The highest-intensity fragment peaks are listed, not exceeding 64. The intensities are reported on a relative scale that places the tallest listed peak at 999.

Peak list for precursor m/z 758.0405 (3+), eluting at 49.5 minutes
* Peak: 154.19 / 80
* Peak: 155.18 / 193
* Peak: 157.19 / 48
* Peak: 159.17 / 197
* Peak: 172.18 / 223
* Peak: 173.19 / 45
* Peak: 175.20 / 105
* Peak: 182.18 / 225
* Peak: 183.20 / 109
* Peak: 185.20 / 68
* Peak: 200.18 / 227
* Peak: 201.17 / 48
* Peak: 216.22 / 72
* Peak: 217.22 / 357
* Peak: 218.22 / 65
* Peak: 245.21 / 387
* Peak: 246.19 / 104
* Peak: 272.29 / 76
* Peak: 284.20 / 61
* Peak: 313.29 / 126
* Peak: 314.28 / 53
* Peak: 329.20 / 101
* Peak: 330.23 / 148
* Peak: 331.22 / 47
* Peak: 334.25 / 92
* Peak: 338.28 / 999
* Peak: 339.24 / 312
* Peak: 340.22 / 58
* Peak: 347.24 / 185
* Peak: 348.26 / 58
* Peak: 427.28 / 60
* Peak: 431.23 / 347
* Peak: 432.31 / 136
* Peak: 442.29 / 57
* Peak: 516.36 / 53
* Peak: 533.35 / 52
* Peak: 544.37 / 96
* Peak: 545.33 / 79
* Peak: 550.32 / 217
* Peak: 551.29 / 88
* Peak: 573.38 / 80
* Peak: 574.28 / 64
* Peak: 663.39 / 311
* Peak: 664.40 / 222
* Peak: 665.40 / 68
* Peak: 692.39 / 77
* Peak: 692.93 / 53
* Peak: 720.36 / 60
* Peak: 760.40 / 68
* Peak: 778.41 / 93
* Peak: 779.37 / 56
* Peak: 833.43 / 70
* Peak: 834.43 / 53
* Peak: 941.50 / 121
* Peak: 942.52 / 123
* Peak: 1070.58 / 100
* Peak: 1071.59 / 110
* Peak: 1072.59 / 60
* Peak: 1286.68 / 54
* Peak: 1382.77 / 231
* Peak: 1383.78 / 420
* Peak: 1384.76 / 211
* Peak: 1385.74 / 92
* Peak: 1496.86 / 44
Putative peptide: QAFPFWLPSKEYDLPDYR
Estimated confidence: confident
Other contenders: n/a
Chemical formula: C110H150N24O29; Bonds covered: 10 of 17; Organism: Apis mellifera; Order taken from the database: Q1-A2, P4-L7, P8-K10, P15-D16
Fragment ions:
* Peak: 154.19 / 80 [?]
* Peak: 155.18 / 193 [?]
* Peak: 157.19 / 48 [y(1)-H2O+]
* Peak: 159.17 / 197 [Imm-W]
* Peak: 172.18 / 223 [a(2)+]
* Peak: 173.19 / 45 [?]
* Peak: 175.20 / 105 [y(1)+]
* Peak: 182.18 / 225 [b(2)-H2O+]
* Peak: 183.20 / 109 [?]
* Peak: 185.20 / 68 [?]
* Peak: 200.18 / 227 [b(2)+]
* Peak: 201.17 / 48 [?]
* Peak: 216.22 / 72 [?]
* Peak: 217.22 / 357 [?]
* Peak: 218.22 / 65 [?]
* Peak: 245.21 / 387 [?]
* Peak: 246.19 / 104 [?]
* Peak: 272.29 / 76 [?]
* Peak: 284.20 / 61 [?]
* Peak: 313.29 / 126 [?]
* Peak: 314.28 / 53 [?]
* Peak: 329.20 / 101 [b(3)-H2O+]
* Peak: 330.23 / 148 [b(3)-NH3+]
* Peak: 331.22 / 47 [?]
* Peak: 334.25 / 92 [?]
* Peak: 338.28 / 999 [y(2)+]
* Peak: 339.24 / 312 [?]
* Peak: 340.22 / 58 [?]
* Peak: 347.24 / 185 [b(3)+]
* Peak: 348.26 / 58 [?]
* Peak: 427.28 / 60 [b(4)-NH3+]
* Peak: 431.23 / 347 [?]
* Peak: 432.31 / 136 [?]
* Peak: 442.29 / 57 [?]
* Peak: 516.36 / 53 [?]
* Peak: 533.35 / 52 [y(4)-NH3+]
* Peak: 544.37 / 96 [?]
* Peak: 545.33 / 79 [?]
* Peak: 550.32 / 217 [y(4)+]
* Peak: 551.29 / 88 [y(4)+ isotope]
* Peak: 573.38 / 80 [b(5)-H2O+]
* Peak: 574.28 / 64 [?]
* Peak: 663.39 / 311 [y(5)+]
* Peak: 664.40 / 222 [?]
* Peak: 665.40 / 68 [?]
* Peak: 692.39 / 77 [?]
* Peak: 692.93 / 53 [?]
* Peak: 720.36 / 60 [?]
* Peak: 760.40 / 68 [?]
* Peak: 778.41 / 93 [y(6)+]
* Peak: 779.37 / 56 [y(6)+ isotope]
* Peak: 833.43 / 70 [?]
* Peak: 834.43 / 53 [?]
* Peak: 941.50 / 121 [y(7)+]
* Peak: 942.52 / 123 [?]
* Peak: 1070.58 / 100 [y(8)+]
* Peak: 1071.59 / 110 [?]
* Peak: 1072.59 / 60 [?]
* Peak: 1286.68 / 54 [?]
* Peak: 1382.77 / 231 [y(11)+]
* Peak: 1383.78 / 420 [?]
* Peak: 1384.76 / 211 [?]
* Peak: 1385.74 / 92 [?]
* Peak: 1496.86 / 44 [?]

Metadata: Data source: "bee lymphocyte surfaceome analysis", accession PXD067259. Organism(s): Apis mellifera. The study maps the cell surface proteome (surfaceome) of honey bee hemocytes to catalogue proteins that mediate immune cell interactions. Hemocytes were shaved with trypsin to release surface peptides, which were analysed by shotgun proteomics alongside transcriptomics. The sample: material: hemocytes; extract: cell-surface tryptic shaving peptides. Digestion enzyme: trypsin. Spectra were recorded on Orbitrap Exploris 240 using HCD fragmentation. Fragment m/z values are accurate only to about 0.5.